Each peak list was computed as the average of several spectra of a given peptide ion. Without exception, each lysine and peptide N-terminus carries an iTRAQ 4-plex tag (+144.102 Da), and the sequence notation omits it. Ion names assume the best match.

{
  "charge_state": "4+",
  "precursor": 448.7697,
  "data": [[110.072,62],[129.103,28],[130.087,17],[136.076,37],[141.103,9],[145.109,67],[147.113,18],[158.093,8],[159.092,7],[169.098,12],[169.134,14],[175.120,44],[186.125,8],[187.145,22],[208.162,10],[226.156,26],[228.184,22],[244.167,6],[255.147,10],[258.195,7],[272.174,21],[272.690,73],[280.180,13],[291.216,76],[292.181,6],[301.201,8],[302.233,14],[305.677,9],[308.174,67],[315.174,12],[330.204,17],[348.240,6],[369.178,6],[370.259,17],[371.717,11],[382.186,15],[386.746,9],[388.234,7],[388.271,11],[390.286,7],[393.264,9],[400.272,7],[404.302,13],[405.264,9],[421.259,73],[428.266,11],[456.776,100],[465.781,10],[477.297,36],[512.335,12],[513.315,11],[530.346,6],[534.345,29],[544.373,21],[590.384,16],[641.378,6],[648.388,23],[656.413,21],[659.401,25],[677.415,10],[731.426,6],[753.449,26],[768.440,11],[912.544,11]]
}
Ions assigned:
mz,ion
136.08,imm. Y
145.11,tag ion
158.09,y1-17
175.12,y1
255.15,y2-17
272.17,y2
272.69,y3^2+
280.18,a1
308.17,b1
330.20,y4^2+
370.26,KP internal
386.75,y5^2+
388.23,DK internal
393.26,a2
421.26,b2
428.27,y6-18^2+
456.78,y7-18^2+
465.78,y7^2+
513.32,y8-18^2+
534.35,b3
544.37,y3
648.39,b4
659.40,y4
731.43,b5-18
912.54,y7-18
Proposed peptide: YIINTIGTIDKPR (0.99)
Mods: only the fixed ones; Molecular formula: C76[13C]6H138N20[15N]2O22; Monoisotopic mass: 1791.0498 Da; Intensity explained: 54%; Organism: Plasmodium falciparum

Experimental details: Sample organism: Plasmodium falciparum. The spectra were recorded with HCD fragmentation.